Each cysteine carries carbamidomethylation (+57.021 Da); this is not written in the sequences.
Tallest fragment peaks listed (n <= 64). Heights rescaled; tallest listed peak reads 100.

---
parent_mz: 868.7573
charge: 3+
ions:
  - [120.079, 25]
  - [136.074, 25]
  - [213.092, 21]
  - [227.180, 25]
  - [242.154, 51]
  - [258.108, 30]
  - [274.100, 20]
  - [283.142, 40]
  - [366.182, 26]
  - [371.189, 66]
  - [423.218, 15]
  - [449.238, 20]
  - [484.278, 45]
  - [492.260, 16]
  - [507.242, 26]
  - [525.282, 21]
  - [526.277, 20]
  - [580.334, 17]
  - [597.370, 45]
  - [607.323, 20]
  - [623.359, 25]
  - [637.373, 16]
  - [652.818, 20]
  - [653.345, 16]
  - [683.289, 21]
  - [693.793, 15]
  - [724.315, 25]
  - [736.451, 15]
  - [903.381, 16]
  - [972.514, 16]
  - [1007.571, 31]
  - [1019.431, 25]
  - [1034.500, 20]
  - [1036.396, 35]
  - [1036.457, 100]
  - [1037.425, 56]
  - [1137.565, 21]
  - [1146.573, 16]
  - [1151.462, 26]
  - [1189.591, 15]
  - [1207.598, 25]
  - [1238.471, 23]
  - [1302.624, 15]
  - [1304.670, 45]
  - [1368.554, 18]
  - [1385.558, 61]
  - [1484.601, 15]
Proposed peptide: LEQILPNAQLVFSDPSQCDSNTK - 0.90
PTMs: only the fixed ones | Molecular formula: C111H178N30O40S | Theoretical neutral mass: 2603.2537 Da | Taxon: Homo sapiens | Observed mass: 2603.250 Da | Order taken from the database: L1-Q3, P6-Q9, L10-V11, D14-D19, S20-K23
Annotation: {"imm F": 120.08, "PNA internal": 283.14, "b3+": 371.19, "y4+": 449.24, "b4+": 484.28, "b5-NH3+": 580.33, "b5+": 597.37, "b9+": 1007.57, "y10+": 1151.46, "y11+": 1238.47, "y12-NH3+": 1368.55, "y12+": 1385.56}

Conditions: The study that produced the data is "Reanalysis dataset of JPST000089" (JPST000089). The sample originates from Homo sapiens. Experimental condition: strain: TIG-120; material: dermal fibroblast cells. The digesting enzyme was trypsin. Data acquired on TripleTOF 5600.